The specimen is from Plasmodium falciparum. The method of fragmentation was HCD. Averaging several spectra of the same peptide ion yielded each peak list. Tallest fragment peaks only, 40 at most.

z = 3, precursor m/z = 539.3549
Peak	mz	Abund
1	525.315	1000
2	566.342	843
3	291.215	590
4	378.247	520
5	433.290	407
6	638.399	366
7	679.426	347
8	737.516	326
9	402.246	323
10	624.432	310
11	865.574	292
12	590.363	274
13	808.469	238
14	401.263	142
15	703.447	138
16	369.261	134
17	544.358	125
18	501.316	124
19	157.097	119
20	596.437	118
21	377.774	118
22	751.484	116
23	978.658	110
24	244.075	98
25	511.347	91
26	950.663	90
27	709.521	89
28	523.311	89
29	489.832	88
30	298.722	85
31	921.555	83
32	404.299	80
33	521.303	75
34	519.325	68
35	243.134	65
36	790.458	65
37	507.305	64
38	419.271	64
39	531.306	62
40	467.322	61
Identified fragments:
mz,ion
291.215,y1
378.247,y2
525.315,y3
638.399,y4
751.484,y5
511.347,b3
624.432,b4
737.516,b5
369.261,b5 2+
865.574,b6
433.290,b6 2+
978.658,b7
489.832,b7 2+
507.305,y3-H2O
544.358,y8-H2O 2+
596.437,a4
709.521,a5
950.663,a7
Peptide: (itraq4)-RPLILQLIFSK(itraq4) (0.99)
Calculated monoisotopic mass: 1615.0429 Da